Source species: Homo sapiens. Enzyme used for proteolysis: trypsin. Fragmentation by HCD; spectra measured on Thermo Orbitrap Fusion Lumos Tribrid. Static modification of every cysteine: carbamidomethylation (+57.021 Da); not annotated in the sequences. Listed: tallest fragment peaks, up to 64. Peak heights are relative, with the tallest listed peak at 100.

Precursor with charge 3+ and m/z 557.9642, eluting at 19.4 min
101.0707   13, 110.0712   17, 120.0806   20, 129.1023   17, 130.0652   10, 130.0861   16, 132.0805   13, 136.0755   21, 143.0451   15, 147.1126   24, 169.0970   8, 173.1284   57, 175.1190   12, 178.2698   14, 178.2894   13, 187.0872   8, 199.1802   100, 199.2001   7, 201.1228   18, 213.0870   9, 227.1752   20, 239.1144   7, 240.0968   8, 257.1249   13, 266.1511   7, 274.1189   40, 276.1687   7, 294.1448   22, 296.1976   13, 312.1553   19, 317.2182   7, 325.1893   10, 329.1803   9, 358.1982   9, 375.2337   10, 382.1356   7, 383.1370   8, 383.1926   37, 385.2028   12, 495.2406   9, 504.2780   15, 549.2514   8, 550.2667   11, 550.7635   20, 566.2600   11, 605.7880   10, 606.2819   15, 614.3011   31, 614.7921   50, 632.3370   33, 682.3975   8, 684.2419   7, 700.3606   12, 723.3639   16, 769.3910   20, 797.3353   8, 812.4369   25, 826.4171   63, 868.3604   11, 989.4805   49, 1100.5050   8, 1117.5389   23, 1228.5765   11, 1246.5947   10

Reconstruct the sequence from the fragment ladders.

From precursor m/z 557.9642 and charge 3+, the neutral mass comes to 1670.871 Da.

The y series is read from the C-terminus and starts from water plus a proton (19.018):
y1 175.1190: +156.1012 = R
y2 276.1687: +101.0497 = T
y3 375.2337: +99.0650 = V
y4 504.2780: +129.0443 = E
y5 632.3370: +128.0590 = Q
y6 769.3910: +137.0540 = H
y7 826.4171: +57.0261 = G
y8 989.4805: +163.0634 = Y
y9 1117.5389: +128.0584 = Q
Delta (MH+ - last y): 554.34 = residues not identified by this step

What the steps support is {554.34}QYGHQEVTR; they leave the rest open.

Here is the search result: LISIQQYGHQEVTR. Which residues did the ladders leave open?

554.34: LISIQ, 554.343 by calculation
Calculated mass 1670.874 Da; observed 1670.871 Da.

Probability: 0.99
Labelled peaks: 175.1190 = y_1+ +R, 276.1687 = y_2+ +T, 375.2337 = y_3+ +V, 504.2780 = y_4+ +E, 632.3370 = y_5+ +Q, 769.3910 = y_6+ +H, 385.2028 = y_6++, 826.4171 = y_7+ +G, 989.4805 = y_8+ +Y, 495.2406 = y_8++, 1117.5389 = y_9+ +Q, 723.3639 = y_12++ +SIQ, 227.1752 = b_2+ +LI, 1100.5050 = y_9-NH3+, 550.2667 = y_9-H2O++, 550.7635 = y_9-NH3++, 1228.5765 = y_10-NH3+, 614.3011 = y_10-H2O++, 614.7921 = y_10-NH3++, 296.1976 = b_3-H2O+, 199.1802 = a_2+, 173.1284 = int IS-CO, 201.1228 = int IS, 257.1249 = int QQ, 329.1803 = int SIQ, 101.0707 = immonium Q, 110.0712 = immonium H, 136.0755 = immonium Y